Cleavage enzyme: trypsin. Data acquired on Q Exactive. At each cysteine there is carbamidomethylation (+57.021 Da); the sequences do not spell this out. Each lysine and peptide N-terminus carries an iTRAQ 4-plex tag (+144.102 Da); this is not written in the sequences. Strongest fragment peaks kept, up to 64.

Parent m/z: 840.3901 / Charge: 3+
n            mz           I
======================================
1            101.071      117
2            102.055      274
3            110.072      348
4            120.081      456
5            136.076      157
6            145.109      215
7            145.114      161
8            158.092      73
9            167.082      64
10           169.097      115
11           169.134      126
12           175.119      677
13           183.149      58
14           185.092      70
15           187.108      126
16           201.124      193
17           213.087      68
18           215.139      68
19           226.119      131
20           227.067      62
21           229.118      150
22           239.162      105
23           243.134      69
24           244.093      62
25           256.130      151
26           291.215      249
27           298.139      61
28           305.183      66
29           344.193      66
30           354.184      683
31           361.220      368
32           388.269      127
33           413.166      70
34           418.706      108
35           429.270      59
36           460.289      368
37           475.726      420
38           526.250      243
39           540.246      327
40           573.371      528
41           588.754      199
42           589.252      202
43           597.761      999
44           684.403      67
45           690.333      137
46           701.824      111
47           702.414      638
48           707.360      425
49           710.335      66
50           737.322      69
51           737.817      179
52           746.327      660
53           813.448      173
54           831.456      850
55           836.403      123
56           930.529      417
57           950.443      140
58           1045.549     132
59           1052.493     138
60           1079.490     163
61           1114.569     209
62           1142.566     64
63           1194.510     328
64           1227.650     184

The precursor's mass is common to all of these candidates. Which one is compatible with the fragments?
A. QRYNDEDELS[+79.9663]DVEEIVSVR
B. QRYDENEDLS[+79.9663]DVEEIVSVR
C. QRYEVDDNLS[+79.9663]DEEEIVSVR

B = QRYDENEDLS[+79.9663]DVEEIVSVR. Number of matched b and y ions: 14 for A, 20 for B and 8 for C.

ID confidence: 99%
Ion assignments: 175.119 -> y1; 361.220 -> y3; 460.289 -> y4; 573.371 -> y5; 702.414 -> y6; 831.456 -> y7; 930.529 -> y8; 1045.549 -> y9; 429.270 -> b2; 215.139 -> b2^2; 707.360 -> b4; 354.184 -> b4^2; 836.403 -> b5; 418.706 -> b5^2; 950.443 -> b6; 475.726 -> b6^2; 1079.490 -> b7; 540.246 -> b7^2; 1194.510 -> b8; 597.761 -> b8^2; 158.092 -> y1-NH3; 344.193 -> y3-NH3; 684.403 -> y6-H2O; 813.448 -> y7-H2O; 1114.569 -> y10-H3PO4; 1227.650 -> y11-H3PO4; 690.333 -> b4-NH3; 588.754 -> b8-H2O^2; 589.252 -> b8-NH3^2; 746.327 -> b11-H3PO4^2; 169.097 -> internal-VS-H2O; 187.108 -> internal-VS; 201.124 -> internal-DL-CO; 229.118 -> internal-DL; 243.134 -> internal-EI; 244.093 -> internal-EN; 101.071 -> imm Q; 102.055 -> imm E; 136.076 -> imm Y; 145.109 -> intact tag